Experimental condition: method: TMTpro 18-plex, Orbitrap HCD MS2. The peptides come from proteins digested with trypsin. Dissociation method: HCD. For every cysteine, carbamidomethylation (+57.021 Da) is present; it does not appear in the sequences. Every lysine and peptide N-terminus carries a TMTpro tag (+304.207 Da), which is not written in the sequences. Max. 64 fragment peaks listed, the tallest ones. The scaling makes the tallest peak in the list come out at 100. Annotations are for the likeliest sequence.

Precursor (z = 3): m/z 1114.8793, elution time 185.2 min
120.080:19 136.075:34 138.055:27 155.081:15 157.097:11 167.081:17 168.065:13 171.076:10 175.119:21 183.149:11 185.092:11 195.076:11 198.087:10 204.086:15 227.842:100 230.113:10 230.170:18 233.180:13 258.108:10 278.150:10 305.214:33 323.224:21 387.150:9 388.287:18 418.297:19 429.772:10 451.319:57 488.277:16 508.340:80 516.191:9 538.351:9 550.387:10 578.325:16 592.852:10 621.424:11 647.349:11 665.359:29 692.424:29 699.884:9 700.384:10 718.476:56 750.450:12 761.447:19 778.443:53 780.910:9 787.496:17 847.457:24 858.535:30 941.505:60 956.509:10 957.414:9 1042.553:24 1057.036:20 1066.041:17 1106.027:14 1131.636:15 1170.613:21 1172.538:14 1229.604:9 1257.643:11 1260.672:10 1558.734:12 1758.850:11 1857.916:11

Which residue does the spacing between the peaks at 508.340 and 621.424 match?
The residue mass of leucine or isoleucine (L/I) is 113.084, which matches the gap of 113.084.

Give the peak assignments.
136.075	immonium Y
230.113	internal-TQ
258.108	internal-QE
305.214	tag ion
418.297	b1
429.772	y6-98^2
451.319	y1
508.340	y2
578.325	b2
621.424	y3
647.349	b3-18
665.359	b3
718.476	y4
750.450	a4
778.443	b4
787.496	y5-98
858.535	y6-98
941.505	b5
956.509	y6
1042.553	b6
1131.636	y9-98
1170.613	b7
1229.604	y9
1257.643	b8
1260.672	y10-98

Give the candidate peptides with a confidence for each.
{"ICSIYTQSGENSLVQEGSEAS[Phospho]PIGK": "90%"}

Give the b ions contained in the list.
b1, b2, b3, b4, b5, b6, b7 and b8.

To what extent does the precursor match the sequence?
Computed m/z 1114.8855, giving -5.6 ppm error.

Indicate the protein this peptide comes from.
Ribosomal biogenesis protein LAS1L (LAS1L, Q9Y4W2), residues 503 to 527.

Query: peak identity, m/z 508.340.
The peak at m/z 508.340 is assigned to y2, which represents the last 2 residues (GK), charge 1+.